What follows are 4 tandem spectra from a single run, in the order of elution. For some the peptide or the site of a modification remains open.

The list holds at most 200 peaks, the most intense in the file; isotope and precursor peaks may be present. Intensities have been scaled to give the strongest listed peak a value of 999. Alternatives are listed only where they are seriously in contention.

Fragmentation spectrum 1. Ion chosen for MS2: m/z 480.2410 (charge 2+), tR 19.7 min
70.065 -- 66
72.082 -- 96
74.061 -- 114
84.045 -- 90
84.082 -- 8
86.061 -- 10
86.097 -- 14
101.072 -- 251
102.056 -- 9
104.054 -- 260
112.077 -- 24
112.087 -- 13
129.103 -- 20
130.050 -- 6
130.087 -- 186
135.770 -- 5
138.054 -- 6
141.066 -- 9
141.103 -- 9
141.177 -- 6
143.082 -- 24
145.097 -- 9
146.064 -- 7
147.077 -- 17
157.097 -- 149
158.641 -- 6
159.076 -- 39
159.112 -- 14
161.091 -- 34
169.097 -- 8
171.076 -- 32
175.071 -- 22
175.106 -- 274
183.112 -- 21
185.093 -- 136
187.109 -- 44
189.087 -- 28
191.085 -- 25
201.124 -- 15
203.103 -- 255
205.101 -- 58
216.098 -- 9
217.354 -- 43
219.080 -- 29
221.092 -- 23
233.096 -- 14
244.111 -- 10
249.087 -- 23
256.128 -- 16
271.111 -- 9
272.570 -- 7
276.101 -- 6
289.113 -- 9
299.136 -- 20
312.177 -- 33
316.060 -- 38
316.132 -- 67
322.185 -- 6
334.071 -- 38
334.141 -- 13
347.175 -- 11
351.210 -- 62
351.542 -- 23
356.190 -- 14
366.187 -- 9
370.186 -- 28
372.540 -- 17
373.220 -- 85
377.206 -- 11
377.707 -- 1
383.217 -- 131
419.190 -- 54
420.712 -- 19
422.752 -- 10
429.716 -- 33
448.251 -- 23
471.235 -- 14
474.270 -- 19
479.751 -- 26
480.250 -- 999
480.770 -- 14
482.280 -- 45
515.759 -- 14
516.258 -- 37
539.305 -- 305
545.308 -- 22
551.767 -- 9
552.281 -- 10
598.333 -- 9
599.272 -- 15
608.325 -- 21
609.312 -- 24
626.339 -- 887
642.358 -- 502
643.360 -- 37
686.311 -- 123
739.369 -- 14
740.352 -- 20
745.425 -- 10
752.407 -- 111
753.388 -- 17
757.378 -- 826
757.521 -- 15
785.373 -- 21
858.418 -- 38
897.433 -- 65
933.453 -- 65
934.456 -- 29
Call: TTMSGVAHR, probability 0.99
PTMs: none
Peak assignments: 72.082: Imm-V, 74.061: a1, 104.054: Imm-M, 112.087: Imm-R-NH3, 129.103: GV-CO internal, 157.097: GV internal, 175.106: a2, 185.093: b2-H2O, 191.085: MS-CO internal, 203.103: b2, 205.101: TM-CO internal, 219.080: MS internal, 233.096: TM internal, 276.101: MSG internal, 312.177: y2, 316.132: b3-H2O, 334.141: b3, 366.187: y3-NH3, 370.186: y7-H2O 2+, 383.217: y3, 420.712: y8-H2O 2+, 429.716: y8 2+, 471.235: prec-H2O 2+, 482.280: y4, 539.305: y5, 608.325: y6-H2O, 609.312: y6-NH3, 626.339: y6, 739.369: y7-H2O, 740.352: y7-NH3, 757.378: y7, 785.373: b8, 858.418: y8

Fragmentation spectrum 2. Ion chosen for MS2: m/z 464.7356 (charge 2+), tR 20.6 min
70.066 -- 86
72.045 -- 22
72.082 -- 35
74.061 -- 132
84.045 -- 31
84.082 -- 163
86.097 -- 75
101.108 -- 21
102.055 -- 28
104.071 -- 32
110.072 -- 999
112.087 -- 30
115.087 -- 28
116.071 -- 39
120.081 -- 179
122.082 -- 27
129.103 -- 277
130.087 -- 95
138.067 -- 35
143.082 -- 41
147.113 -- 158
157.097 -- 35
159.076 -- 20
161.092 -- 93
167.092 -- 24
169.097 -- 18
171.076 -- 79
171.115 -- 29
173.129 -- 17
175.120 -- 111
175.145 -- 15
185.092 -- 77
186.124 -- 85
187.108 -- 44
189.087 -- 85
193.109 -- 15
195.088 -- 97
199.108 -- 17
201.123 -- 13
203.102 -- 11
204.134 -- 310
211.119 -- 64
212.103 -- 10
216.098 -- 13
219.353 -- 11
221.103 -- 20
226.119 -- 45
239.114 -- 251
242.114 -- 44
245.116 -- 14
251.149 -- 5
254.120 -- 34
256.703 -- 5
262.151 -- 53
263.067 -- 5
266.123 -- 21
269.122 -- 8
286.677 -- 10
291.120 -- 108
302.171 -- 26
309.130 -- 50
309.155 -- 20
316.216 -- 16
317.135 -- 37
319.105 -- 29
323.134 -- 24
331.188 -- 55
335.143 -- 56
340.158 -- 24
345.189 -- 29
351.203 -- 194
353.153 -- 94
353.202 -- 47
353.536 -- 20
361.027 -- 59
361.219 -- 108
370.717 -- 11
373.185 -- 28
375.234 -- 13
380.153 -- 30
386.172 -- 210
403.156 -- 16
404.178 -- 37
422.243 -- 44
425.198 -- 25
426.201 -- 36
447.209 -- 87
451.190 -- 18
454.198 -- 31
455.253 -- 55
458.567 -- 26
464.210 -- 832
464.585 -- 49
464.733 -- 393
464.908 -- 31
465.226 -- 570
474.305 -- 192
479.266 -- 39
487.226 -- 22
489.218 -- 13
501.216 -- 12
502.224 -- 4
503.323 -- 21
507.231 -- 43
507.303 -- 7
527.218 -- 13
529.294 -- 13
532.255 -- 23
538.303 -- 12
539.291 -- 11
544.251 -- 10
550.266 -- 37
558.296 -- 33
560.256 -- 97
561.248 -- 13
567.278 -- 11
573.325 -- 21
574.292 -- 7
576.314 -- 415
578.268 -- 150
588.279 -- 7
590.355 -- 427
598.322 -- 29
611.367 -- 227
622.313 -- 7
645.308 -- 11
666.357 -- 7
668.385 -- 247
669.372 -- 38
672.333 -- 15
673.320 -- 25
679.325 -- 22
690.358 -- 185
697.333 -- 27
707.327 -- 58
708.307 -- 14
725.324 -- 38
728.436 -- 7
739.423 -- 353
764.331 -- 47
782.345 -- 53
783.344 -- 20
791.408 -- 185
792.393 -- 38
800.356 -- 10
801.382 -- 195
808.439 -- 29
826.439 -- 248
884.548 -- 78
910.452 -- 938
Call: HTNPGAFGK, probability 0.99
PTMs: none
Peak assignments: 70.066: Imm-P, 74.061: Imm-T, 84.082: Imm-K-NH3, 101.108: Imm-K, 110.072: Imm-H, 120.081: Imm-F, 129.103: y1-H2O, 130.087: y1-NH3, 147.113: y1, 186.124: y2-H2O, 187.108: y2-NH3, 204.134: y2, 211.119: a2, 221.103: b2-H2O, 226.119: PGA internal, 239.114: b2, 245.116: b5-H2O 2+, 254.120: b5 2+, 335.143: b3-H2O, 351.203: y3, 353.153: b3, 373.185: PGAF internal, 422.243: y4, 464.733: prec 2+, 479.266: y5, 489.218: b5-H2O, 507.231: b5, 560.256: b6-H2O, 576.314: y6, 578.268: b6, 690.358: y7, 707.327: b7-H2O, 708.307: b7-NH3, 791.408: y8

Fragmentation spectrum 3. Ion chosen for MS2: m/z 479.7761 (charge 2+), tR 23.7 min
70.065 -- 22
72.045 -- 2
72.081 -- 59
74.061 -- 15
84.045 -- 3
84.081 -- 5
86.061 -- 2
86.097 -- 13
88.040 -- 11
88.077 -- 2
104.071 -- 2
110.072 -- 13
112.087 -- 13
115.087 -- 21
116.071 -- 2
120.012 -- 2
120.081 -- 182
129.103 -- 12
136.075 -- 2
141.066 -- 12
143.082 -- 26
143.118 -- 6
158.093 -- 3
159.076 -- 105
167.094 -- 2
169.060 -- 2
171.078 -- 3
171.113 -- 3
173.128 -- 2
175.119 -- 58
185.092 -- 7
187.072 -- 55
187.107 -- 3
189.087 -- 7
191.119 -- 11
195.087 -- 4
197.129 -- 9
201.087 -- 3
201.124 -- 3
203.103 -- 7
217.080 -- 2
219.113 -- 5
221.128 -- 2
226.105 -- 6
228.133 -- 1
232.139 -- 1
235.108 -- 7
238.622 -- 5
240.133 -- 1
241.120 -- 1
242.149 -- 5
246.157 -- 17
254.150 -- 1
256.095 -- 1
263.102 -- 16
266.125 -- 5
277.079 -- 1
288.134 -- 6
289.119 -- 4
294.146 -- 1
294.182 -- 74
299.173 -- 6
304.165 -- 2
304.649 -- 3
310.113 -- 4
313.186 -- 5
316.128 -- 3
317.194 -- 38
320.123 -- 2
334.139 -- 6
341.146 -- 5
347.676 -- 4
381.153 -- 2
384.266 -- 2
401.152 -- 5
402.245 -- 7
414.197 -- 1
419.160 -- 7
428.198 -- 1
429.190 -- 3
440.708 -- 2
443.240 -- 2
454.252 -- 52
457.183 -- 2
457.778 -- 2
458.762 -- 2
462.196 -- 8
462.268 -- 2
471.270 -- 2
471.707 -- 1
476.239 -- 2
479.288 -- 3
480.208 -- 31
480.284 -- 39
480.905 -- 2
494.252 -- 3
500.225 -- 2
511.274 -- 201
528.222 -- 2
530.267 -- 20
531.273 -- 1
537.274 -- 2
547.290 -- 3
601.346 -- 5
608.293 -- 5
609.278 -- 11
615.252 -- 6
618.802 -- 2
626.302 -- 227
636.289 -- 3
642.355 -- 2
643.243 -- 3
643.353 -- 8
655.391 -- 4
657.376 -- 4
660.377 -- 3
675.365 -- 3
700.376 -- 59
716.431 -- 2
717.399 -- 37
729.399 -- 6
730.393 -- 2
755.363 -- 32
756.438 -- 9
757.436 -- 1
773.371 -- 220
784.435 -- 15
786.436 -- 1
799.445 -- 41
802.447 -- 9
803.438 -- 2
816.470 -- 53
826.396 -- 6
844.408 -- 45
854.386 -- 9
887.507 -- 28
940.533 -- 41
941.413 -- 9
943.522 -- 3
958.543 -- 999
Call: AAVEEKRR, probability 0.55; AAVGLSRER, probability 0.25
The evidence is split between these peptides.
Peak assignments (first sequence): 72.081: Imm-V, 84.045: Imm-E-H2O, 84.081: Imm-K-NH3, 112.087: Imm-R-NH3, 115.087: a2, 143.082: b2, 158.093: y1-NH3, 175.119: y1, 242.149: b3, 700.376: y5-NH3, 717.399: y5, 756.438: a7, 757.436: a7 13C, 784.435: b7, 799.445: y6-NH3, 816.470: y6, 887.507: y7, 958.543: prec
Likely co-fragmented peptide: DAFDGHAAR (2+, m/z 480.22): 187.072: b2, 246.157: y2, 317.194: y3, 334.139: b3, 454.252: y4, 511.274: y5, 626.302: y6, 773.371: y7, 844.408: y8

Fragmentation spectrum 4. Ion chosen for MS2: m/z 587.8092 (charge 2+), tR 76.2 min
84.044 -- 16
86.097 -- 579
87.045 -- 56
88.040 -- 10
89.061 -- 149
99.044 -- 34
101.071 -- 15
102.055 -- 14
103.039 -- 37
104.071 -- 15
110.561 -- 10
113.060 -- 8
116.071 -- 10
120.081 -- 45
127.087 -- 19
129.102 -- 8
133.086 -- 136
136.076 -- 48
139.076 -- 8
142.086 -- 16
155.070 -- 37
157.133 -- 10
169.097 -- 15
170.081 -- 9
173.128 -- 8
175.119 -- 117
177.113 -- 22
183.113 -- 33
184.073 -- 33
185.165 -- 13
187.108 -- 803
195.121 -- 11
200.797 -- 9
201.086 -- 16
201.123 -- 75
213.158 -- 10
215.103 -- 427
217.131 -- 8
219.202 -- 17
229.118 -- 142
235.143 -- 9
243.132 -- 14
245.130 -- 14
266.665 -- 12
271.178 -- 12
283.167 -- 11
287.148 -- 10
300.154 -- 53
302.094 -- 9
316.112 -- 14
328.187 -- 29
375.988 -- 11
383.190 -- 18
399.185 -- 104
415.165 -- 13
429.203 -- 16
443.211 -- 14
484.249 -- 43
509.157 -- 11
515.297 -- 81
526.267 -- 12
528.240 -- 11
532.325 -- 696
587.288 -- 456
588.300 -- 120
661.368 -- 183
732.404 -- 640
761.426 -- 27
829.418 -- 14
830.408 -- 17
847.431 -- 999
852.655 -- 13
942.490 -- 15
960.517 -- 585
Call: DVIDAEPFIR, probability 0.99
PTMs: none
Peak assignments: 84.044: Imm-E-H2O, 86.097: Imm-L/I, 88.040: a1, 102.055: Imm-E, 120.081: Imm-F, 175.119: y1, 185.165: VI-CO internal, 187.108: a2, 201.086: AE internal, 201.123: ID-CO internal, 213.158: VI internal, 215.103: b2, 229.118: ID internal, 245.130: PF internal, 271.178: y2-NH3, 300.154: IDA internal, 316.112: DAE internal, 328.187: b3, 443.211: b4, 515.297: y4-NH3, 532.325: y4, 661.368: y5, 732.404: y6, 829.418: y7-H2O, 830.408: y7-NH3, 847.431: y7, 960.517: y8

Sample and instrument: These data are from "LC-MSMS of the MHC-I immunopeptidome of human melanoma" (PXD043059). Taxon: Homo sapiens. Sample details: extract: MHC class I immunoprecipitated peptides. Keep in mind that nobody digested this sample with a protease before measuring it. For these measurements the instrument was orbitrap.